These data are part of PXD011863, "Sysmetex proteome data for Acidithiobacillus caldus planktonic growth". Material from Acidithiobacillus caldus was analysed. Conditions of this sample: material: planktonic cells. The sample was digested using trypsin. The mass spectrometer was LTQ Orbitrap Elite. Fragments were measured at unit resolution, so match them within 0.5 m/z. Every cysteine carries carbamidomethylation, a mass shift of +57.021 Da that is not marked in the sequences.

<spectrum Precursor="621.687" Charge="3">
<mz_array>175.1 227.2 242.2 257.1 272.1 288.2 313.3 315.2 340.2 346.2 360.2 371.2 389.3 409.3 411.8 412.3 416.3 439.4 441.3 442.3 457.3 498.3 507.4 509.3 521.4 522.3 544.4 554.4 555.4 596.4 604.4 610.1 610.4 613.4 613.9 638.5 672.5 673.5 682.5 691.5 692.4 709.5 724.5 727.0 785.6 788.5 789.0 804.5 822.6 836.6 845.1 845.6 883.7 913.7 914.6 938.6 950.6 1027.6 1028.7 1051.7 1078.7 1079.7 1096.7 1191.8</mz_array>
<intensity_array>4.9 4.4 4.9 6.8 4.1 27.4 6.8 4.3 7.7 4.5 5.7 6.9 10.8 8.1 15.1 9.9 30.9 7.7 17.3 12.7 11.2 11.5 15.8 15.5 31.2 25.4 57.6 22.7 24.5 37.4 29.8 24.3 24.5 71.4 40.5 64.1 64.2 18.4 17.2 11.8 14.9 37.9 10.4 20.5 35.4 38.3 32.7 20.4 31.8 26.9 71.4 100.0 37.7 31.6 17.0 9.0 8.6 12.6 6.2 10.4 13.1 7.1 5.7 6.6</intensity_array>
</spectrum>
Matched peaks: 175.1 is y1, 288.2 is y2, 409.3 is b4-NH3, 411.8 is b8^2+, 416.3 is y3, 457.3 is y7^2+, 521.4 is y8^2+ or b5-H2O, 544.4 is y4, 596.4 is b11^2+, 610.4 is a6, 613.4 is y10^2+, 638.5 is b6, 672.5 is y5, 673.5 is y5 iso1, 691.5 is b7-H2O, 692.4 is b7-NH3, 709.5 is b7, 724.5 is b13^2+, 785.6 is y6, 788.5 is b14^2+, 822.6 is b8, 845.1 is b15^2+, 913.7 is y7, 914.6 is y7 iso1, 950.6 is b9, 1078.7 is b10, 1079.7 is b10 iso1, 1191.8 is b11
Assignment: QAPELVAIQQLQQQIR
Chance of being right: 99%
Mods: none; Elemental formula: C81H139N25O25; Measured neutral mass: 1862.039 Da